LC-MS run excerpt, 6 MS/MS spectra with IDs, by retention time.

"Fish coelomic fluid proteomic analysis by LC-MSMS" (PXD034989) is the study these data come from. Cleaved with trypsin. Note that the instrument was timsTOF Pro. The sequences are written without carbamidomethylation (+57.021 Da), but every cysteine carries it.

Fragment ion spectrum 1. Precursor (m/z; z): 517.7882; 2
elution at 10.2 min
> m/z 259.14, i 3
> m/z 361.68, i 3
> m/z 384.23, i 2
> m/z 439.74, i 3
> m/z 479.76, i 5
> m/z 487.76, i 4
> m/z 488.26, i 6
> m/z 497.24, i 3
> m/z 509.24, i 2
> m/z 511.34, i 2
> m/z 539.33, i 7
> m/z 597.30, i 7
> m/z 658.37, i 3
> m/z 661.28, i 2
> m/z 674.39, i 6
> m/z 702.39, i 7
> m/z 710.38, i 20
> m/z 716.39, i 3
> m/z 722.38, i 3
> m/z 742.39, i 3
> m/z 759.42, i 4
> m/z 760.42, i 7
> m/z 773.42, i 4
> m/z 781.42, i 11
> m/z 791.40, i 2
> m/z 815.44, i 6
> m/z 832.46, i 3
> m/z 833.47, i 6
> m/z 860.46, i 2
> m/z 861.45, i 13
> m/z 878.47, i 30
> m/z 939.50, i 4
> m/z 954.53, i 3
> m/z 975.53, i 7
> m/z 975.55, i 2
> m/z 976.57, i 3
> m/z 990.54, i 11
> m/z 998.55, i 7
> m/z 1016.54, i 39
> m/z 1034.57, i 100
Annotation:
597.30	y5
710.38	y6 +L
781.42	y7 +A
878.47	y8 +P
439.74	y8++
539.33	b5
702.39	b6 +Y
759.42	b7 +G
860.46	b8 +T
259.14	y2-NH3
742.39	b7-NH3
511.34	a5
674.39	a6
832.46	a8
1034.57	p
Candidate: RPALTYGTR, probability 99%
Residues whose order the peaks leave open: none

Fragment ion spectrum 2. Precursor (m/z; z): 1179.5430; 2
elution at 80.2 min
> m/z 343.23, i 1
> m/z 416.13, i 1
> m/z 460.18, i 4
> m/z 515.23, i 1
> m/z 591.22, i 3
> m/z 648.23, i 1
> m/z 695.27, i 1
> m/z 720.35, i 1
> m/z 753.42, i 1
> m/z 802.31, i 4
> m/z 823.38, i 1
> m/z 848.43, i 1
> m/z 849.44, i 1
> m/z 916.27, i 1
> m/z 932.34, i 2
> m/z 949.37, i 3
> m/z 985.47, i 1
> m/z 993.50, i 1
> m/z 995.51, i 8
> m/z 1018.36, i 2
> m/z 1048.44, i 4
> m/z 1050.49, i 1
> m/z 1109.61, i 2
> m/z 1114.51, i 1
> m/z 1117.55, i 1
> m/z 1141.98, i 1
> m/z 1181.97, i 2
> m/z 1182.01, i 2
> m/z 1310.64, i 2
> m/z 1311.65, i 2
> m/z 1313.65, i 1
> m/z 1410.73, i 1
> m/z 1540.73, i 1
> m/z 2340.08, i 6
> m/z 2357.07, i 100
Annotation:
343.23	y3 +PVK
848.43	y8
995.51	y9 +F
1310.64	y12 +SDI
985.47	y18++
460.18	b4
591.22	b5 +M
949.37	b8 +TQE
1048.44	b9 +V
802.31	b7-H2O
932.34	b8-NH3
849.44	y8 13C
Candidate: MQEAMTQEVSDIFSDTTTPVK, probability 90%
Residues whose order the peaks leave open: M1-E3, T6-E8, S10-I12, S14-T18, P19-K21

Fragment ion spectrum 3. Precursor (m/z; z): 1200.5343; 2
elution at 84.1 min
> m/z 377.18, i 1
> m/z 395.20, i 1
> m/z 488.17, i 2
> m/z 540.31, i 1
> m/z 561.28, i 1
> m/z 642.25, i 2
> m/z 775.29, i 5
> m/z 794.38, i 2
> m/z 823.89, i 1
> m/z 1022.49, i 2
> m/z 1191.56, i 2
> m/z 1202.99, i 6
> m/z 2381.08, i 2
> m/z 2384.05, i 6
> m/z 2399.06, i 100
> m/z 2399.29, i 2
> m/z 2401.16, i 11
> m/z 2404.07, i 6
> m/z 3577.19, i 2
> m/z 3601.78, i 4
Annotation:
395.20	y3 +YGR
794.38	y7
1022.49	y9 +DI
488.17	b4
775.29	b7 +ATD
642.25	b6-H2O
Candidate: EDGWATDPYELTDIDGNLYGR, probability 90%
Residues whose order the peaks leave open: E1-W4, A5-D7, P8-T12, D13-I14, D15-L18, Y19-R21

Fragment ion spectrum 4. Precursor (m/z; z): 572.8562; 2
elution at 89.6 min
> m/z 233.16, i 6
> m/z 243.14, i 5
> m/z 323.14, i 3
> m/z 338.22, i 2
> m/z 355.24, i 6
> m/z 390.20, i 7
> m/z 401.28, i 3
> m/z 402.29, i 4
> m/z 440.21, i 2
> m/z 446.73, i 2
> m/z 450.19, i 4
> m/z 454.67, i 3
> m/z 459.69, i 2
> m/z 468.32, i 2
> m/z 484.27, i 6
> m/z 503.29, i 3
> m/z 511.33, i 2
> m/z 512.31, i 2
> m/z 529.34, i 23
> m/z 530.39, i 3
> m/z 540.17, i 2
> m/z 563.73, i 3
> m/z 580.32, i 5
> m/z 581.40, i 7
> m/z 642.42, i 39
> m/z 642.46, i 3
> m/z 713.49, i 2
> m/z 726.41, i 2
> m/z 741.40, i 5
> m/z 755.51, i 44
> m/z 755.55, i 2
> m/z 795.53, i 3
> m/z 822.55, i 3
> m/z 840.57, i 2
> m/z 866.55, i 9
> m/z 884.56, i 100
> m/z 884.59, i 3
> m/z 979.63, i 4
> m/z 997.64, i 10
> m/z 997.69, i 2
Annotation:
401.28	y3 +LLR
529.34	y4 +Q
642.42	y5 +I
755.51	y6 +L
884.56	y7 +E
997.64	y8 +I
390.20	b3 +FIE
503.29	b4 +L
511.33	y4-H2O
512.31	y4-NH3
866.55	y7-H2O
979.63	y8-H2O
726.41	b6-H2O
233.16	a2
468.32	internal LIQL
484.27	internal ELIQ
Candidate: FIELIQLLR, probability 99%
Residues whose order the peaks leave open: L7-R9

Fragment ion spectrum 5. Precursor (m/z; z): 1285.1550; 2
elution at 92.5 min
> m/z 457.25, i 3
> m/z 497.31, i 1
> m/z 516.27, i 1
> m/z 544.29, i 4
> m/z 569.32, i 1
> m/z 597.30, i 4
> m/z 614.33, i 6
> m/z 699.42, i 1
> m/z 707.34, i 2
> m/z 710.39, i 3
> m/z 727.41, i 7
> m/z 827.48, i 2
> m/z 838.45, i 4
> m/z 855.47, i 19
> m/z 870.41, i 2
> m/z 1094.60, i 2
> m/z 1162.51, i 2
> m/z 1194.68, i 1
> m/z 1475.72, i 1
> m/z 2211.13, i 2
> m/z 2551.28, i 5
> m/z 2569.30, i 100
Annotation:
457.25	y4
544.29	y5 +S
707.34	y6 +Y
870.41	y7 +Y
1162.51	y9 +YE
1475.72	y12 +VTI
2211.13	y20
614.33	b6
727.41	b7 +L
855.47	b8 +Q
1094.60	b11 +PAA
597.30	b6-NH3
710.39	b7-NH3
838.45	b8-NH3
699.42	a7
827.48	a8
2569.30	p
Candidate: MLNVGVLQPAAVTIYEYYSPNAR, probability 90%
Residues whose order the peaks leave open: M1-N3, V4-V6, P9-A11, V12-I14, Y15-E16, P20-R23

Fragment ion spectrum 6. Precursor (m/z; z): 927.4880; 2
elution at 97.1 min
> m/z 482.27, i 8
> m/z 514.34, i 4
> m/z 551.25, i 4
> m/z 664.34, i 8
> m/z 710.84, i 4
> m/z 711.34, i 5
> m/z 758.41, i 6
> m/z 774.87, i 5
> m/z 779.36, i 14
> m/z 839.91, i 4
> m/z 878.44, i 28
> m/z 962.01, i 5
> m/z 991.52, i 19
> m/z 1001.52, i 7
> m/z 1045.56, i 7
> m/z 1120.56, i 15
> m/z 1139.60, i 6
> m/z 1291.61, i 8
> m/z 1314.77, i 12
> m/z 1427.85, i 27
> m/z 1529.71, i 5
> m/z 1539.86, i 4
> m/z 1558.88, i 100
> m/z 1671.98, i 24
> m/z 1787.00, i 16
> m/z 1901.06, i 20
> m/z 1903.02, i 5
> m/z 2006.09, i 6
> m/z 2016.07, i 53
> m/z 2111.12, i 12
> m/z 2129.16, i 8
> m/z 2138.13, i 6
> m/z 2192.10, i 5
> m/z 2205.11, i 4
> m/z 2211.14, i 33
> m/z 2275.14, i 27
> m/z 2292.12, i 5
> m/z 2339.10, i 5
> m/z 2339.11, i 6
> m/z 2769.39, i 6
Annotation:
779.36	b7
878.44	b8 +V
991.52	b9 +L
1120.56	b10 +E
Candidate: EHGQDVLVLEKSLGSSR, probability 90%
Protein: Rap guanine nucleotide exchange factor 4 (rapgef4a, A0A8D0D5P2); Residues whose order the peaks leave open: E1-L7, K11-R17